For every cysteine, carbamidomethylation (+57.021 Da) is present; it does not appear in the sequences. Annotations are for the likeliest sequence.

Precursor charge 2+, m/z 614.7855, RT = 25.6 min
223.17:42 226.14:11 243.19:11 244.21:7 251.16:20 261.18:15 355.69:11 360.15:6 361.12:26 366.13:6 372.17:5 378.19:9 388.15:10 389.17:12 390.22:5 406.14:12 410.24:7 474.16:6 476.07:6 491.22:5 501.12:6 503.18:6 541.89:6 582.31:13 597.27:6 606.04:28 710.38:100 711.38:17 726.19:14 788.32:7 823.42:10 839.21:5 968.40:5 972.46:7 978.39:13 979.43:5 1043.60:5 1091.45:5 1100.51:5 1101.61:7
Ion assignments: 223.17 a2, 243.19 y2-H2O, 251.16 b2, 261.18 y2, 366.13 b3, 372.17 y3-H2O, 503.18 y4, 606.04 prec-H2O^2, 726.19 b6, 839.21 b7, 968.40 b8, 978.39 y8, 979.43 y8 M+1, 1091.45 y9
Proposed sequence: HIDMNDLENK
Match confidence: very strong
Not ruled out: -
Mods: none
Bond coverage: 6 of 9
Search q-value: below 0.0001
Protein: 8-amino-7-oxononanoate synthase 2 (bioF, P53556)
Protein positions: 152-161
Taxon: Bacillus subtilis
Order not fixed by the main ion series: M4-D6, N9-K10

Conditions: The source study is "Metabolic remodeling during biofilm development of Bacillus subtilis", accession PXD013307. Organism(s): Bacillus subtilis subsp. subtilis NCIB 3610 = ATCC 6051 = DSM 10. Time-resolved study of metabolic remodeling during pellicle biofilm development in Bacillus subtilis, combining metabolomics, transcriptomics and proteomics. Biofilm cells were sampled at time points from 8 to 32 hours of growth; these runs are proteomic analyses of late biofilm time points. Sample conditions: strain: NCIB 3610; material: pellicle biofilm cells; time: 28 h. Cleavage enzyme: trypsin. Peptides were fragmented with HCD. Low-resolution MS/MS; allow 0.5 m/z on fragment masses.